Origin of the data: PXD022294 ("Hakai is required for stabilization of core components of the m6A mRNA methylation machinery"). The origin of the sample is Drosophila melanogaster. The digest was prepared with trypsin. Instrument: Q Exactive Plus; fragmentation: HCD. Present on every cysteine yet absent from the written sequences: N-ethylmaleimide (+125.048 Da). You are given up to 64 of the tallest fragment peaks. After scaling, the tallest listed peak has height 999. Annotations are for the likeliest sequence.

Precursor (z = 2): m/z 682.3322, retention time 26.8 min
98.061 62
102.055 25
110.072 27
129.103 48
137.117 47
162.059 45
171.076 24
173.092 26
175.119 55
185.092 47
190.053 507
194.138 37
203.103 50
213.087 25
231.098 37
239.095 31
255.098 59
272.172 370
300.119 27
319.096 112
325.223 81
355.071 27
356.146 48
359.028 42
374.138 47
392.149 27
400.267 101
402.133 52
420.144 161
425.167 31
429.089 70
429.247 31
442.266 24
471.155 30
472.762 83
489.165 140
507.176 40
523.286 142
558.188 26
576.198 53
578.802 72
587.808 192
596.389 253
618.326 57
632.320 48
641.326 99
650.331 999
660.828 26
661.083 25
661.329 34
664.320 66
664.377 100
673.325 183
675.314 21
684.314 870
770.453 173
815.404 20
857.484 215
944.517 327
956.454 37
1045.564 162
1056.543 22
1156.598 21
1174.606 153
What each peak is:
y1: 175.119
y2: 272.172
y3: 400.267
y5: 596.389
y7: 770.453
y8: 857.484
y8(2+): 429.247
y9: 944.517
y9(2+): 472.762
y10: 1045.564
y10(2+): 523.286
y11: 1174.606
y11(2+): 587.808
b1: 190.053
b2: 319.096
b3: 420.144
b4: 507.176
y11-18: 1156.598
y11-18(2+): 578.802
b2-64: 255.098
b3-64: 356.146
b3-18: 402.133
b4-18: 489.165
b5-18: 576.198
a1: 162.059
a3: 392.149
precursor-64(2+): 650.331
precursor-18(2+): 673.325
int. SP: 185.092
int. ET-28: 203.103
int. ET-18: 213.087
int. ET: 231.098
int. PVK: 325.223
Imm-E: 102.055
Candidate sequences:
1. (ac)-M(ox)ETSSSSPVKPR	99%
Modified residues: acetylation on the N-terminus and oxidation on M1
Formula: C55H94N16O22S
Precursor error: +3.6 ppm
Intensity explained: 71%
Cleavages seen: 9 of 11
Observed mass: 1362.650 Da
Order taken from the database: P8-V9